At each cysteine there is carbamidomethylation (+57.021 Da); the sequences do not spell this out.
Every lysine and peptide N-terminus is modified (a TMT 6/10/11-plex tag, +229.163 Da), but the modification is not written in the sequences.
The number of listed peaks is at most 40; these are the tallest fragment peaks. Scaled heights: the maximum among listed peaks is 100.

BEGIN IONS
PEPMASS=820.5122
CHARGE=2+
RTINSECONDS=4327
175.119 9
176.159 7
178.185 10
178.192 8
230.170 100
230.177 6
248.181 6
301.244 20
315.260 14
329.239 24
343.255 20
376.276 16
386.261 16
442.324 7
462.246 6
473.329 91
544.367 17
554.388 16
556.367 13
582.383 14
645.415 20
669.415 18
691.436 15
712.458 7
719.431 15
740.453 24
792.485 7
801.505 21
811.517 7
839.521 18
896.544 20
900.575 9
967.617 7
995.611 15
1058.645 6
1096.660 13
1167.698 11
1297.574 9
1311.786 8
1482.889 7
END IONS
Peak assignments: 376.276 (y1) | 473.329 (y2) | 544.367 (y3) | 645.415 (y4) | 801.505 (y6) | 900.575 (y7) | 1058.645 (y9) | 1311.786 (y12) | 329.239 (b1) | 386.261 (b2) | 582.383 (b4) | 669.415 (b5) | 740.453 (b6) | 839.521 (b7) | 896.544 (b8) | 995.611 (b9) | 1096.660 (b10) | 1167.698 (b11) | 301.244 (a1) | 554.388 (a4) | 712.458 (a6) | 967.617 (a9) | 230.170 (tag ion)
Best hit: VGPVSAVGVTAPK
Posterior probability: 0.99
Close rivals: none
Mods: only the fixed ones
Explained intensity: 75%
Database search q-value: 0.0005
Species: Homo sapiens
Precursor neutral mass: 1639.010 Da
Stretches of unproven order: P3-V4

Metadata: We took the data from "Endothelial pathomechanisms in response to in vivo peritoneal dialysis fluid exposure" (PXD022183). Sample organism: Homo sapiens. The study examines how exposure to conventional glucose-based peritoneal dialysis fluid changes the proteome of peritoneal vascular endothelium. Omental arterioles were micro-dissected from biopsies of children on peritoneal dialysis and of age-matched controls with normal renal function, then compared by TMT multiplexed proteomics; a parallel in vitro endothelial cell model tested dialysis fluid with and without alanyl-glutamine. Proteolysis was carried out with trypsin. The measurements used Q Exactive as the mass spectrometer and HCD for fragmentation.